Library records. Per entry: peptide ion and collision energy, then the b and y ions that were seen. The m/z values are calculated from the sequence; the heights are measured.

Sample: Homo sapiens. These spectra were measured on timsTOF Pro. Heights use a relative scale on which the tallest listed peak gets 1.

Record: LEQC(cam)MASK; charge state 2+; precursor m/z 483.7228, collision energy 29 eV
[234.145 0.93] (y2)
[305.182 0.63] (y3)
[371.193 0.34] (b3)
[436.222 0.43] (y4)
[596.253 0.53] (y5)
[724.312 0.58] (y6)
[853.354 1.00] (y7)

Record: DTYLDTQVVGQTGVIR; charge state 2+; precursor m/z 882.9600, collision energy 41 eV
[288.203 0.88] (y2)
[380.145 0.57] (b3)
[444.293 0.76] (y4)
[493.229 0.43] (b4)
[545.341 0.48] (y5)
[608.256 0.68] (b5)
[673.399 0.21] (y6)
[709.304 0.32] (b6)
[730.421 1.00] (y7)
[829.489 0.65] (y8)
[837.362 0.59] (b7)
[928.557 0.56] (y9)
[936.431 0.37] (b8)
[1035.499 0.22] (b9)
[1056.616 0.52] (y10)
[1157.664 0.97] (y11)
[1272.691 0.43] (y12)

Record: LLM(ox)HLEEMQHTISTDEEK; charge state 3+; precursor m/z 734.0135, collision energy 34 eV
[374.211 1.00] (b3)
[511.270 0.54] (b4)
[530.251 0.23] (y9^2)
[621.273 0.68] (y5)
[624.354 0.12] (b5)
[690.326 0.85] (b11^2)
[708.305 0.53] (y6)
[746.868 0.88] (b12^2)
[753.396 0.53] (b6)
[821.389 0.57] (y7)
[922.436 0.40] (y8)
[1013.479 0.88] (b8)
[1059.495 0.36] (y9)
[1141.538 0.33] (b9)
[1187.554 0.53] (y10)

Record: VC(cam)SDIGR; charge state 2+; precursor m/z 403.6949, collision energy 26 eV
[232.140 0.44] (y2)
[345.224 0.64] (y3)
[460.251 0.45] (y4)
[547.283 1.00] (y5)
[707.314 0.43] (y6)

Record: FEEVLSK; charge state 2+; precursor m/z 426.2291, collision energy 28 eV
[234.145 0.69] (y2)
[277.118 0.26] (b2)
[347.229 0.95] (y3)
[446.297 0.75] (y4)
[575.340 1.00] (y5)
[704.383 0.52] (y6)

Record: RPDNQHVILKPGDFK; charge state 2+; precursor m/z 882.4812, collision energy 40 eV
[294.181 0.36] (y2)
[369.188 0.67] (b3)
[466.230 0.47] (y4)
[563.282 0.42] (y5)
[611.290 0.25] (b5)
[691.377 0.76] (y6)
[748.349 1.00] (b6)
[804.461 0.72] (y7)
[917.545 0.26] (y8)
[960.501 0.46] (b8)
[1073.585 0.76] (b9)
[1153.673 0.33] (y10)
[1201.680 0.74] (b10)

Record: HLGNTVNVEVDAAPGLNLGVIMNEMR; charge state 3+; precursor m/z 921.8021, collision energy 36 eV
[306.159 0.05] (y2)
[311.669 0.19] (b6^2)
[368.690 0.11] (b7^2)
[418.225 0.19] (b8^2)
[422.215 0.15] (b4)
[435.202 0.21] (y3)
[482.746 0.16] (b9^2)
[523.262 0.10] (b5)
[531.775 0.16] (y9^2)
[532.280 0.25] (b10^2)
[549.245 0.08] (y4)
[588.797 0.14] (y10^2)
[589.794 0.31] (b11^2)
[622.331 0.17] (b6)
[625.312 0.37] (b12^2)
[645.339 0.11] (y11^2)
[660.831 0.24] (b13^2)
[680.285 0.25] (y5)
[709.357 0.10] (b14^2)
[722.376 1.00] (y13^2)
[736.374 0.30] (b7)
[737.868 0.12] (b15^2)
[757.895 0.12] (y14^2)
[793.370 0.70] (y6)
[793.413 0.09] (y15^2)
[794.410 0.09] (b16^2)
[835.442 0.29] (b8)
[850.927 0.12] (y16^2)
[851.431 0.11] (b17^2)
[892.438 0.08] (y7)
[907.973 0.16] (b18^2)
[936.484 0.13] (b19^2)
[949.459 0.42] (y8)
[964.485 0.41] (b9)
[964.982 0.07] (y18^2)
[986.018 0.09] (b20^2)
[1042.560 0.13] (b21^2)
[1062.543 0.07] (y9)
[1063.553 0.22] (b10)
[1176.586 0.28] (y10)
[1178.580 0.16] (b11)
[1229.623 0.12] (b24^2)
[1249.617 0.10] (b12)
[1289.670 0.10] (y11)
[1320.654 0.64] (b13)
[1346.692 0.06] (y12)
[1443.745 0.09] (y13)
[1514.782 0.08] (y14)
[1585.819 0.03] (y15)
[1587.812 0.10] (b16)
[1700.846 0.04] (y16)

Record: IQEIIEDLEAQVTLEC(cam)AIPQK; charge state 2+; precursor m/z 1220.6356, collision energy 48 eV
[372.224 0.87] (y3)
[484.277 0.81] (b4)
[556.345 0.66] (y5)
[597.361 0.90] (b5)
[716.376 0.71] (y6)
[726.403 0.59] (b6)
[841.430 0.58] (b7)
[845.419 0.64] (y7)
[954.514 0.60] (b8)
[958.503 0.72] (y8)
[1059.550 0.52] (y9)
[1083.557 0.52] (b9)
[1158.619 1.00] (y10)
[1282.652 0.87] (b11)
[1286.677 0.50] (y11)
[1357.714 0.58] (y12)
[1381.721 0.43] (b12)
[1486.757 0.57] (y13)